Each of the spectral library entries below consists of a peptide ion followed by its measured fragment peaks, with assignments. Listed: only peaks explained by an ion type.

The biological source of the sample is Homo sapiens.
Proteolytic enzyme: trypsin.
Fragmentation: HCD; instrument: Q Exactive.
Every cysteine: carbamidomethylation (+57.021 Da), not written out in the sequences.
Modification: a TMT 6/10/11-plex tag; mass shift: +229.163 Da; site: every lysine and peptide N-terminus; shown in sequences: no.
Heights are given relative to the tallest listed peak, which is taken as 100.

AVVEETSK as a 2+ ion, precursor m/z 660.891
1020.577,13% = y(7)|945.509,4% = b(7)|921.510,23% = y(6)|
858.475,11% = b(6)|822.441,18% = y(5)|804.431,6% = y(5)-H2O|
757.430,15% = b(5)|729.435,8% = a(5)|693.398,17% = y(4)|
628.385,22% = b(4)|600.393,6% = a(4)|564.355,19% = y(3)|
499.344,18% = b(3)|471.349,3% = a(3)|463.307,13% = y(2)|
400.276,43% = b(2)|376.275,21% = y(1)|372.280,14% = a(2)|
301.207,59% = b(1)|273.212,27% = a(1)|230.170,100% = intact tag
Certainty: 99%

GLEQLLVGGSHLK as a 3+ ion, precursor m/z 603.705
1183.690,4% = b(10)|1155.690,2% = a(10)|1096.656,4% = b(9)|
1039.640,7% = b(8)|982.615,9% = b(7)|926.562,17% = y(7)|
883.545,30% = b(6)|855.550,4% = a(6)|827.493,36% = y(6)|
809.485,3% = y(6)-H2O|770.461,79% = b(5)|752.455,2% = b(5)-H2O|
742.465,17% = a(5)|713.451,5% = y(4)|657.376,100% = b(4)|
629.381,12% = a(4)|626.418,14% = y(3)|529.318,37% = b(3)|
520.827,2% = y(8)++ 13C|520.325,2% = y(8)++|501.323,5% = a(3)|
489.359,60% = y(2)|463.785,5% = y(7)++|414.250,9% = y(6)++|
405.245,2% = y(6)-H2O++|400.275,14% = b(2)|385.735,5% = y(5)++|
376.275,55% = y(1)|372.280,5% = a(2)|357.229,3% = y(4)++|
339.141,4% = int(GGSH)|313.713,19% = y(3)++|287.191,5% = b(1)|
282.119,2% = int(GSH)|251.150,4% = int(HL)|230.170,24% = intact tag|
225.098,6% = int(SH)|223.155,3% = int(HL-CO)|197.103,2% = int(SH-CO)
Certainty: 99%

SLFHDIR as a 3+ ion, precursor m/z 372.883
687.356,3% = y(5)|577.355,22% = b(3)|549.360,19% = a(3)|
540.289,11% = y(4)|523.261,1% = y(4)-NH3|430.286,68% = b(2)|
415.224,1% = b(5)++|412.275,9% = b(2)-H2O|403.230,25% = y(3)|
402.291,35% = a(2)|400.162,2% = int(FHD)|386.203,1% = y(3)-NH3|
344.183,1% = y(5)++|317.202,84% = b(1)|288.203,100% = y(2)|
285.134,2% = int(FH)|271.176,8% = y(2)-NH3|270.648,18% = y(4)++|
270.193,1% = y(2)-H2O|253.093,13% = int(HD)|230.170,16% = intact tag|
229.118,3% = int(DI)|201.124,13% = int(DI-CO)|175.119,36% = y(1)|
158.092,6% = y(1)-NH3|120.081,53% = immonium F
Certainty: 99%

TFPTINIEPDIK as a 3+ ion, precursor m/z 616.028
1016.598,5% = b(7)|988.604,2% = a(7)|903.514,66% = b(6)|
875.521,9% = a(6)|830.483,7% = y(5)|812.474,9% = y(5)-H2O|
789.472,31% = b(5)|771.461,4% = b(5)-H2O|761.477,18% = a(5)|
701.440,100% = y(4)|676.387,69% = b(4)|658.377,47% = b(4)-H2O|
648.392,12% = a(4)|604.388,34% = y(3)|575.339,3% = b(3)|
489.360,84% = y(2)|478.287,72% = b(2)|460.276,6% = b(2)-H2O|
450.292,11% = a(2)|426.234,3% = int(PTIN)|376.276,68% = y(1)|
351.224,11% = y(4)++|331.218,25% = b(1)|303.223,5% = a(1)|
243.134,3% = int(IE)|230.170,33% = intact tag|228.134,16% = int(IN)|
215.139,2% = int(TI)|213.087,18% = int(PD)|200.140,13% = int(IN-CO)|
199.108,3% = int(PT)|185.092,8% = int(PD-CO)|181.097,4% = int(PT-H2O)|
120.081,3% = immonium F
Certainty: 99%

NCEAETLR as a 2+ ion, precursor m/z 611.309
934.412,36% = b(6)|916.403,11% = b(6)-H2O|878.401,8% = y(7)|
833.365,54% = b(5)|805.367,8% = a(5)|704.323,36% = b(4)|
633.286,33% = b(3)|605.291,21% = a(3)|589.330,24% = y(5)|
504.243,11% = b(2)|389.251,29% = y(3)|361.118,6% = int(CEA)|
288.203,7% = y(2)|271.177,6% = y(2)-NH3|230.170,90% = intact tag|
175.119,100% = y(1)|158.092,21% = y(1)-NH3
Certainty: 99%

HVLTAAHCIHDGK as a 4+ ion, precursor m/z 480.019
958.495,3% = y(6)|822.504,8% = b(6)|798.468,10% = y(5)|
751.463,3% = b(5)|685.386,19% = y(4)|667.372,4% = y(4)-H2O|
662.416,3% = b(4)-H2O|583.801,7% = y(8)++|579.381,6% = b(3)|
548.323,44% = y(3)|548.281,8% = y(7)++|531.300,4% = y(3)-NH3|
466.297,53% = b(2)|440.173,3% = int(AAHC)|438.303,9% = a(2)|
433.297,64% = y(2)|411.180,3% = int(HCI)|376.275,32% = y(1)|
369.134,10% = int(AHC)|367.229,100% = b(1)|343.195,6% = y(4)++|
340.718,3% = b(4)++|339.234,21% = a(1)|331.713,17% = b(4)-H2O++|
298.097,12% = int(HC)|230.170,80% = intact tag|209.104,6% = int(AH)|
184.118,10% = b(1)++|181.108,3% = int(AH-CO)
Certainty: 99%